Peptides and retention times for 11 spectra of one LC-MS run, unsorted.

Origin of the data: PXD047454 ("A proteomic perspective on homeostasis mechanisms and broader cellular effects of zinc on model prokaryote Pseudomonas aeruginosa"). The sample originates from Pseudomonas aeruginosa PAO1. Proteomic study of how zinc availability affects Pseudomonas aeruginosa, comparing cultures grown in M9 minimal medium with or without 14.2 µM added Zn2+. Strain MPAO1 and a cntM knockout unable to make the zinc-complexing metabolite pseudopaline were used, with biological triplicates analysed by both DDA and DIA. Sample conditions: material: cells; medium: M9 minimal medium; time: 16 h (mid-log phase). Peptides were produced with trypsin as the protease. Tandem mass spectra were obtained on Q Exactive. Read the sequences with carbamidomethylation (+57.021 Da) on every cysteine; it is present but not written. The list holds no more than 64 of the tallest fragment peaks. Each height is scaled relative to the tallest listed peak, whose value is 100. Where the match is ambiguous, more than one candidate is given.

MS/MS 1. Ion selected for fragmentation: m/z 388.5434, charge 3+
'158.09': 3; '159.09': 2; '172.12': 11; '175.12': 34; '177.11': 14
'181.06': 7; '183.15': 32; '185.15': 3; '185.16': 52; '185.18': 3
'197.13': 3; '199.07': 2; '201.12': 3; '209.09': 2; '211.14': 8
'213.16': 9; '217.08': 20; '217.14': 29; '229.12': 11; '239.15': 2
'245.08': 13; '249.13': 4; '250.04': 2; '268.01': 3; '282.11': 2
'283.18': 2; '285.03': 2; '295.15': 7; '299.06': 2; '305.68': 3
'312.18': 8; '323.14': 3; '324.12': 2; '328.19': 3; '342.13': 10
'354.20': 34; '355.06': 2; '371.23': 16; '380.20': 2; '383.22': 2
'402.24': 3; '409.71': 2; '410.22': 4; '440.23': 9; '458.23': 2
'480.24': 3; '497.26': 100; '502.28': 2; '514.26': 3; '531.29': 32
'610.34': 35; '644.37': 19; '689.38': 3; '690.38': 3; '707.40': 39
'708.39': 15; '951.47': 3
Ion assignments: 175.12 -> y_1, 312.18 -> y_2, 383.22 -> y_3, 440.23 -> y_4, 497.26 -> y_5, 249.13 -> y_5++, 610.34 -> y_6, 305.68 -> y_6++, 707.40 -> y_7, 354.20 -> y_7++, 951.47 -> y_9, 213.16 -> b_2, 328.19 -> b_3, 158.09 -> y_1-NH3, 295.15 -> y_2-NH3, 480.24 -> y_5-NH3, 690.38 -> y_7-NH3, 409.71 -> y_8-H2O++, 185.16 -> a_2, 183.15 -> int(PL-CO), 201.12 -> int(ID-CO), 211.14 -> int(PL), 217.08 -> int(DE-CO), 229.12 -> int(ID), 245.08 -> int(DE), 323.14 -> int(GGAH), 324.12 -> int(DEP-H2O), 342.13 -> int(DEP)
Best match: VIDEPLGGAHR
Match confidence: confident
Also possible: none
tR = 49.8 min

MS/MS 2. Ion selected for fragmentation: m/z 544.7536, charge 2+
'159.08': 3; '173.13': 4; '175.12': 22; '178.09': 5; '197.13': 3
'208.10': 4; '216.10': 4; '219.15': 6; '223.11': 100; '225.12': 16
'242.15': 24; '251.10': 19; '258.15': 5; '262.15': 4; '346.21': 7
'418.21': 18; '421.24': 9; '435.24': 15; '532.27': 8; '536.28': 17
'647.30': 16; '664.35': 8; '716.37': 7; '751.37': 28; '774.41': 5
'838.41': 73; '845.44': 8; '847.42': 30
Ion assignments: 175.12 -> y_1, 435.24 -> y_3, 536.28 -> y_4, 664.35 -> y_5, 751.37 -> y_6, 838.41 -> y_7, 251.10 -> b_2, 418.21 -> y_3-NH3, 223.11 -> a_2, 216.10 -> int(SQ)
Best match: SYSSQTPYR
Match confidence: confident
Also possible: none
tR = 38.0 min

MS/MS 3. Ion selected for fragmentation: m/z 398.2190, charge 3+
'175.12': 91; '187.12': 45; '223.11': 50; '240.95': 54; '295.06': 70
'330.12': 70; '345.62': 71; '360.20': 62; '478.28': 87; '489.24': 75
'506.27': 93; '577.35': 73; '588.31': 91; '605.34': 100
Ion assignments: 175.12 -> y_1, 360.20 -> y_3, 489.24 -> y_4, 588.31 -> y_5, 506.27 -> b_4, 605.34 -> b_5, 478.28 -> a_4, 577.35 -> a_5
Best match: RVSYVVENAR
Match confidence: confident
Also possible: none
tR = 41.6 min

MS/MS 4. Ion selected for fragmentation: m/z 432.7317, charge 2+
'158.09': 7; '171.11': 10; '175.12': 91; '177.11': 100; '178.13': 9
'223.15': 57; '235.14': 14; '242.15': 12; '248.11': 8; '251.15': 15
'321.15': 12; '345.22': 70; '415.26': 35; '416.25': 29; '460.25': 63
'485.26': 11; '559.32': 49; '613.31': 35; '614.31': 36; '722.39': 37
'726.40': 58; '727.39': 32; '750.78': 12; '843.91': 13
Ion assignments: 175.12 -> y_1, 345.22 -> y_3, 460.25 -> y_4, 559.32 -> y_5, 722.39 -> y_6, 158.09 -> y_1-NH3
Best match: AAYVDGLR
Match confidence: confident
Also possible: none
tR = 61.0 min

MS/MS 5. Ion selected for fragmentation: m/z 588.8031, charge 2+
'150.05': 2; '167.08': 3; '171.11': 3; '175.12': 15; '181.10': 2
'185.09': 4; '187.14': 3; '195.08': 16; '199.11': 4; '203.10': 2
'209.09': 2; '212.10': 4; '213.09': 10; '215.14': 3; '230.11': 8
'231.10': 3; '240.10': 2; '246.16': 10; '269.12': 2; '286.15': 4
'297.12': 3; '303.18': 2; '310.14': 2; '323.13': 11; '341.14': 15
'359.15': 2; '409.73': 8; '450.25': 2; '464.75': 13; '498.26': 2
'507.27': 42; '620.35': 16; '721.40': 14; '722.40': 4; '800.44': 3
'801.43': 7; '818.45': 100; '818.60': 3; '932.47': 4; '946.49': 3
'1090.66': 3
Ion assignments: 175.12 -> y_1, 303.18 -> y_2, 450.25 -> y_3, 507.27 -> y_4, 620.35 -> y_5, 721.40 -> y_6, 818.45 -> y_7, 409.73 -> y_7++, 231.10 -> b_2, 359.15 -> b_3, 286.15 -> y_2-NH3, 800.44 -> y_7-H2O, 801.43 -> y_7-NH3, 464.75 -> y_8-H2O++, 213.09 -> b_2-H2O, 341.14 -> b_3-H2O, 203.10 -> a_2, 171.11 -> int(LG), 181.10 -> int(PT-H2O), 187.14 -> int(TL-CO), 199.11 -> int(PT), 212.10 -> int(TQ-H2O), 215.14 -> int(TL), 230.11 -> int(TQ)
Best match: ETQPTLGFQR
Match confidence: confident
Also possible: none
tR = 77.3 min

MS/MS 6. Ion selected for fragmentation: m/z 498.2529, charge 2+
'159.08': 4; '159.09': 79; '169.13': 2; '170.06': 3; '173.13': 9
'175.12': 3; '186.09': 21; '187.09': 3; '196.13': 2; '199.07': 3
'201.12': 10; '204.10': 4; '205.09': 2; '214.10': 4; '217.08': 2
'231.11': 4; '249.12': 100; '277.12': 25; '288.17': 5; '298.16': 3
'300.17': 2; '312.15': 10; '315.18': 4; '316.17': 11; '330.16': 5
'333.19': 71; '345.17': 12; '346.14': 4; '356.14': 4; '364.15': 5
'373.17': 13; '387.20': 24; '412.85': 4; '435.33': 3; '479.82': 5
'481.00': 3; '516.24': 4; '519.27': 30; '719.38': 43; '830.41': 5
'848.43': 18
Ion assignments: 333.19 -> y_2, 519.27 -> y_3, 719.38 -> y_5, 848.43 -> y_6, 277.12 -> b_2, 364.15 -> b_3, 315.18 -> y_2-H2O, 316.17 -> y_2-NH3, 830.41 -> y_6-H2O, 346.14 -> b_3-H2O, 249.12 -> a_2, 173.13 -> int(SL-CO), 199.07 -> int(ES-H2O), 201.12 -> int(SL), 217.08 -> int(ES), 300.17 -> int(LW), 312.15 -> int(ESL-H2O), 330.16 -> int(ESL), 345.17 -> int(WW-CO), 373.17 -> int(WW), 387.20 -> int(SLW), 516.24 -> int(ESLW), 159.09 -> imm W
Best match: FESLWWK
Match confidence: confident
Also possible: none
tR = 151.6 min

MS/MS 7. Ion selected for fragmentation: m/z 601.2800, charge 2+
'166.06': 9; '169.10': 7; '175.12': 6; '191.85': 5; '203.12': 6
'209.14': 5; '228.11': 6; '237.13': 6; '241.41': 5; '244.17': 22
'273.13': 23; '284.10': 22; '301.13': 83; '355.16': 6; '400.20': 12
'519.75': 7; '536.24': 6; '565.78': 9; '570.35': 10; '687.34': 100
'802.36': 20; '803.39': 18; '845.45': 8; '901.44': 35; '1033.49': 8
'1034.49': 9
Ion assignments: 175.12 -> y_1, 687.34 -> y_6, 802.36 -> y_7, 901.44 -> y_8, 519.75 -> y_9++, 301.13 -> b_2, 400.20 -> b_3, 273.13 -> a_2, 209.14 -> int(HV-CO), 237.13 -> int(HV), 355.16 -> int(PEQ)
Best match: YHVDPEQASR
Match confidence: fairly confident
Also possible: none
tR = 34.4 min

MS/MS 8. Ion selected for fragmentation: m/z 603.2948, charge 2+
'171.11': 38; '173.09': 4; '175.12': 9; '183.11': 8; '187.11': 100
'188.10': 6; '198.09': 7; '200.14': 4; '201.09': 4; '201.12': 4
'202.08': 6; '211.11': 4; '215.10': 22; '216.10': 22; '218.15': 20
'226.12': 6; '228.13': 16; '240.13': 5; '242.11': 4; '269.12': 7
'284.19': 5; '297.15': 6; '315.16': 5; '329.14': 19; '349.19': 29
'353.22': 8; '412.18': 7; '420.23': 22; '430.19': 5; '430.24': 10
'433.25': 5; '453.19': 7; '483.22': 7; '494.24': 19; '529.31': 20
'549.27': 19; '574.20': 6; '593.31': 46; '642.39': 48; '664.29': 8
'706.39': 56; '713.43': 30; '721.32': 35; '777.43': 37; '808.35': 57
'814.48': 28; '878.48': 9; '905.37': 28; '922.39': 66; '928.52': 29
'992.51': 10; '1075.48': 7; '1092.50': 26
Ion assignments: 218.15 -> y_2, 349.19 -> y_3, 420.23 -> y_4, 549.27 -> y_5, 664.29 -> y_6, 721.32 -> y_7, 808.35 -> y_8, 922.39 -> y_9, 1092.50 -> y_11, 171.11 -> b_2, 284.19 -> b_3, 200.14 -> y_2-H2O, 201.12 -> y_2-NH3, 905.37 -> y_9-NH3, 453.19 -> y_9-NH3++, 1075.48 -> y_11-NH3, 297.15 -> int(LNS-H2O), 315.16 -> int(LNS)
Best match: LGLNSGDEAMAK
Match confidence: confident
Also possible: none
tR = 70.9 min

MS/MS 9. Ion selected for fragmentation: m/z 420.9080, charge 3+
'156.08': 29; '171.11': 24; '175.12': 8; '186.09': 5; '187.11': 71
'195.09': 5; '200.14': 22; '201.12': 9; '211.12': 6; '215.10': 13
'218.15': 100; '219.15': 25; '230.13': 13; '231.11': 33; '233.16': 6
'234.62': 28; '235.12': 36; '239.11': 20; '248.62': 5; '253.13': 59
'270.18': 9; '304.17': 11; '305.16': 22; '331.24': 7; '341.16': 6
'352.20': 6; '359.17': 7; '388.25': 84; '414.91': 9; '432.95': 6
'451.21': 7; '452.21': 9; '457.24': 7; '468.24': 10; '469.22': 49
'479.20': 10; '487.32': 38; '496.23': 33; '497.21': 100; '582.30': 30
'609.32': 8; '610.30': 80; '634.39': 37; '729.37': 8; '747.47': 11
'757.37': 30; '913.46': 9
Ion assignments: 218.15 -> y_2, 331.24 -> y_3, 388.25 -> y_4, 487.32 -> y_5, 634.39 -> y_6, 747.47 -> y_7, 200.14 -> y_2-H2O, 201.12 -> y_2-NH3, 359.17 -> b_3-H2O, 496.23 -> b_4-H2O, 497.21 -> b_4-NH3, 248.62 -> b_4-H2O++, 609.32 -> b_5-H2O, 610.30 -> b_5-NH3, 305.16 -> b_5-H2O++, 757.37 -> b_6-NH3, 913.46 -> b_8-NH3, 414.91 -> prec-H2O+++, 171.11 -> int(GL), 211.12 -> int(TH-CO), 239.11 -> int(TH), 270.18 -> int(VGL), 304.17 -> int(FVG), 352.20 -> int(THI)
Best match: QFTHIFVGLAK
Match confidence: confident
Also possible: none
tR = 122.4 min

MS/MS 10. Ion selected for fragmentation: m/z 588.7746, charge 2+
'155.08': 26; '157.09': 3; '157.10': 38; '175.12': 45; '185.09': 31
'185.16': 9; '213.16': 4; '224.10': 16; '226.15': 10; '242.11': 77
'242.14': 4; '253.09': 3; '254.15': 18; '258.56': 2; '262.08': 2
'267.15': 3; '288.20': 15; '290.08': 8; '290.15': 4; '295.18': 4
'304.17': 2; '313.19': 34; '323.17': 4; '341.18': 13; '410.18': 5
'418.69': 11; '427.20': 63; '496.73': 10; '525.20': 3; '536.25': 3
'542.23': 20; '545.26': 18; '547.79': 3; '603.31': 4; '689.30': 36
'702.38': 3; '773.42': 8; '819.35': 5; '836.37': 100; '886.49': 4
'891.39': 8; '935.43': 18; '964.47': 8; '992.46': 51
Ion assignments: 175.12 -> y_1, 290.15 -> y_2, 427.20 -> y_3, 542.23 -> y_4, 689.30 -> y_5, 836.37 -> y_6, 418.69 -> y_6++, 935.43 -> y_7, 992.46 -> y_8, 496.73 -> y_8++, 545.26 -> y_9++, 185.09 -> b_2, 242.11 -> b_3, 341.18 -> b_4, 410.18 -> y_3-NH3, 525.20 -> y_4-NH3, 819.35 -> y_6-NH3, 536.25 -> y_9-H2O++, 224.10 -> b_3-H2O, 323.17 -> b_4-H2O, 157.10 -> a_2, 313.19 -> a_4, 155.08 -> int(PG), 253.09 -> int(DH), 254.15 -> int(PGV), 304.17 -> int(GVF)
Best match: SPGVFFDHDR
Match confidence: confident
Also possible: none
tR = 79.4 min

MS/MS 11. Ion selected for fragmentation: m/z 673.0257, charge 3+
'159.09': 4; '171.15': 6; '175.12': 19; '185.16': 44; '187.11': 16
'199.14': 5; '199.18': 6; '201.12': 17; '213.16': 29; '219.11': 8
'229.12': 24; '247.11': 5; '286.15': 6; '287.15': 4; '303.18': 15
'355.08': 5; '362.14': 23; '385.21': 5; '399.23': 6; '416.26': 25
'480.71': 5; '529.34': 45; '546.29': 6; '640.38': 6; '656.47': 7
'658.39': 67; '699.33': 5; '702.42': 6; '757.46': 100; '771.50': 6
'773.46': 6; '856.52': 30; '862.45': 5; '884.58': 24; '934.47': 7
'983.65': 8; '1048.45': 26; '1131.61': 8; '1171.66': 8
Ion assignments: 175.12 -> y_1, 303.18 -> y_2, 416.26 -> y_3, 529.34 -> y_4, 658.39 -> y_5, 757.46 -> y_6, 856.52 -> y_7, 1171.66 -> y_10, 213.16 -> b_2, 385.21 -> b_4, 699.33 -> b_8, 1048.45 -> b_11, 286.15 -> y_2-NH3, 640.38 -> y_5-H2O, 185.16 -> a_2, 171.15 -> int(VV-CO), 199.14 -> int(VV), 201.12 -> int(DL-CO), 229.12 -> int(DL)
Best match: VIGDAGEGFSDLVVEIIQR
Match confidence: confident
Also possible: none
tR = 199.3 min